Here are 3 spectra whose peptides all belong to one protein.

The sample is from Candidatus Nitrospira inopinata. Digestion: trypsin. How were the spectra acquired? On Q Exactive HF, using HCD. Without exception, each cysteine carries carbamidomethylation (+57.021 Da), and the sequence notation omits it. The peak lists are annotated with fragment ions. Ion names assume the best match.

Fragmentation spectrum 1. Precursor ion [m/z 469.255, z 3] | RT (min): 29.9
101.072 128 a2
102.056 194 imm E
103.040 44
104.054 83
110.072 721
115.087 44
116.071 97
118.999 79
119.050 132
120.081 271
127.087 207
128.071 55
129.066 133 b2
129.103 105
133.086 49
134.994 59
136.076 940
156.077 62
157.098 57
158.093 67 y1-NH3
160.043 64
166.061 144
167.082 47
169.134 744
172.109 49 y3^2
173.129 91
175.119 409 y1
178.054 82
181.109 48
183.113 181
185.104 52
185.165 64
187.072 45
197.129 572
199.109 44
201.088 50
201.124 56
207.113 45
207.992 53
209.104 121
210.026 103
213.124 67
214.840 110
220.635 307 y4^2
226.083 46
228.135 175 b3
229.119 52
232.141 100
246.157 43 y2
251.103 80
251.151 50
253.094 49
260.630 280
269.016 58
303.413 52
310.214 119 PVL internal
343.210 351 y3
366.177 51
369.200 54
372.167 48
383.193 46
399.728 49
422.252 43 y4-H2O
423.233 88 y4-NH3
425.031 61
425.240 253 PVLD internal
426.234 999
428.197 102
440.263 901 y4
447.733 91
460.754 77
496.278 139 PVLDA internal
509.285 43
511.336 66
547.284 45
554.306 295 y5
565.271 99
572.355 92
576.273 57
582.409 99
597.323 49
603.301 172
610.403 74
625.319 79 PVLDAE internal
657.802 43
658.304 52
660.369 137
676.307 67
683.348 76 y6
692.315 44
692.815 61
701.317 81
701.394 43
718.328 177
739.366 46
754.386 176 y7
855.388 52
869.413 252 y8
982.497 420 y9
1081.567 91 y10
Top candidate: GAVPVLDAENPPAR 99%

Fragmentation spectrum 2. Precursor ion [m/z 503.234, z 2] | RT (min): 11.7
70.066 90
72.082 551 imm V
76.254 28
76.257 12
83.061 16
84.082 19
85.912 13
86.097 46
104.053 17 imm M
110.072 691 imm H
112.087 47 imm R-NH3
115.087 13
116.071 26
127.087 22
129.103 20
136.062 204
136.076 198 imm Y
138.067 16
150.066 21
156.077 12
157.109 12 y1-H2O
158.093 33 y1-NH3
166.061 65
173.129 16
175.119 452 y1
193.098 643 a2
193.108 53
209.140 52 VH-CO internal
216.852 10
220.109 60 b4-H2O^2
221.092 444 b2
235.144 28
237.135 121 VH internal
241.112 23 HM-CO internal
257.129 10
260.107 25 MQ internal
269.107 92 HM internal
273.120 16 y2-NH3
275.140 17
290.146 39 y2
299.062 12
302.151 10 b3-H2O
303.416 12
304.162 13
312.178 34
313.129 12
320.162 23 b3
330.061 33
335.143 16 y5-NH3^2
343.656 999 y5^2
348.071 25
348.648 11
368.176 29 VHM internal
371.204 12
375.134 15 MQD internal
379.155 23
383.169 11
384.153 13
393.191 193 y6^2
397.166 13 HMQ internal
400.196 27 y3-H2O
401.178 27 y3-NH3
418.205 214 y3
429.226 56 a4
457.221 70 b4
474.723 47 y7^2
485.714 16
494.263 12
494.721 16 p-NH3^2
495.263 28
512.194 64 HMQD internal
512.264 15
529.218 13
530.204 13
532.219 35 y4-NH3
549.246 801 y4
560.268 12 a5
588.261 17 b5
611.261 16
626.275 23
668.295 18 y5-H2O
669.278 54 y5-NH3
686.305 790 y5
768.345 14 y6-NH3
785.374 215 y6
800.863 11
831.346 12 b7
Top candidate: GYVHMQDR 99%

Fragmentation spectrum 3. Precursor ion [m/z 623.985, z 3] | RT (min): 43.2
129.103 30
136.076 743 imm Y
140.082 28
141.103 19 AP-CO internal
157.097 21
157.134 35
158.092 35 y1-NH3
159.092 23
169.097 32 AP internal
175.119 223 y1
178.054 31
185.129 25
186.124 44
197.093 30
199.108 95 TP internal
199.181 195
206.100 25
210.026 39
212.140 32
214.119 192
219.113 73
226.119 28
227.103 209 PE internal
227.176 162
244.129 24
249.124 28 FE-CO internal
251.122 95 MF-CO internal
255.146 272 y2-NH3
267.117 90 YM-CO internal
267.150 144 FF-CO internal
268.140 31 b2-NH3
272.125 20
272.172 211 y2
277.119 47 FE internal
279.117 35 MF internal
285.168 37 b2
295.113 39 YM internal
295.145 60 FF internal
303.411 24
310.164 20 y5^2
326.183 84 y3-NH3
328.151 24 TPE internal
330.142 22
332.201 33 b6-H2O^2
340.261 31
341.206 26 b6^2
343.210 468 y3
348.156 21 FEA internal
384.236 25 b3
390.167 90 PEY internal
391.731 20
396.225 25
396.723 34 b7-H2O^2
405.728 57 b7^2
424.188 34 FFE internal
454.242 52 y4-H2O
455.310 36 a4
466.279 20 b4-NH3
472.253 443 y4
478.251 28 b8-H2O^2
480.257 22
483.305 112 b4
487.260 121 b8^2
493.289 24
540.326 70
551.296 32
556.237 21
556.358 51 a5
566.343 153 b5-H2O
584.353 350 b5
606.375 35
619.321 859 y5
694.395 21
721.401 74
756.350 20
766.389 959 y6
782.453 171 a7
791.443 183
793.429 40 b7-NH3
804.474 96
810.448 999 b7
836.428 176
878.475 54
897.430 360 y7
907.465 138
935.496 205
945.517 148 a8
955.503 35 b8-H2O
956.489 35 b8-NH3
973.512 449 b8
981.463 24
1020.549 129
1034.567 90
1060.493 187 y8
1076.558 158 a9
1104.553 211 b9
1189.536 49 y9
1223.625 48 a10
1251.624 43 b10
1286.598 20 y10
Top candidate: QRVVTPEYMFFEAPR 99%
Likely co-fragmented peptide: LILADGLAYAAR, charge 2, m/z 623.86; its peaks: 227.176 b2, 340.261 b3, 480.257 y4, 551.296 y5, 721.401 y7, 836.428 y8, 907.465 y9, 1020.549 y10

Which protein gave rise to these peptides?
2-oxoglutarate:ferredoxin oxidoredutase alpha subunit (forA, A0A0S4KPW9).

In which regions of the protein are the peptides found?
QRVVTPEYMFFEAPR (36-50), GYVHMQDR (224-231), GAVPVLDAENPPAR (243-256).

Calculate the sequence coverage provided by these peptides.
Out of 444 residues, 37; that is 8%.